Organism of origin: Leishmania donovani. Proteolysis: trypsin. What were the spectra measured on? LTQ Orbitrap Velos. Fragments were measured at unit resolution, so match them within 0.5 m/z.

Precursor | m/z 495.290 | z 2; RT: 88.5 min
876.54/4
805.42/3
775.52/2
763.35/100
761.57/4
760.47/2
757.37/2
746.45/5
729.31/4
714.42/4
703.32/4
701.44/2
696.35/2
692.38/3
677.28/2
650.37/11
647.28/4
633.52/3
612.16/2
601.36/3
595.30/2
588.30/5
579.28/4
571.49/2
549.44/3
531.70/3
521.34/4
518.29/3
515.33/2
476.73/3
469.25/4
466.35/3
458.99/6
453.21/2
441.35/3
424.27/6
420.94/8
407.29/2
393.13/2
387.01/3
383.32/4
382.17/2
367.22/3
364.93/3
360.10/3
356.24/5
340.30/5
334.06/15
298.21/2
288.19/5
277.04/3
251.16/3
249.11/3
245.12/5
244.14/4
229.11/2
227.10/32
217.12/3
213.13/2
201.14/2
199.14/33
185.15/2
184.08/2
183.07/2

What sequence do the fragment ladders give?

For precursor m/z 495.290 and charge 2+: neutral mass 988.565 Da.

The y ions, taken from the C-terminus, build up from water plus a proton (19.018):
y2 244.14: +225.12 = possibly K/Q + P
y3 407.29: +163.15 = Y
y4 521.34: +114.05 = N
y5 650.37: +129.03 = E
y6 763.35: +112.98 = L/I
y7 876.54: +113.19 = L/I
Gap from the last y ion to MH+: 113.03 = L/I

b ions in order from the N-terminus, measured from a proton (1.007):
b2 227.10: +226.09 = possibly E + P, or L/I + L/I
b3 340.30: +113.20 = L/I
b4 469.25: +128.95 = E

What the steps support is LLLENY[gap 225.12]; they leave the rest open. L = Leu or Ile.

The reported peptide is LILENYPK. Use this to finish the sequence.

225.12 = PK (calculated 225.148)
Total: 988.559 Da calculated, 988.565 Da from the precursor.

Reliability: 99%
Matched peaks:
199.14,a2
227.10,b2
244.14,y2
340.30,b3
407.29,y3
441.35,a4
469.25,b4
521.34,y4
650.37,y5
763.35,y6
876.54,y7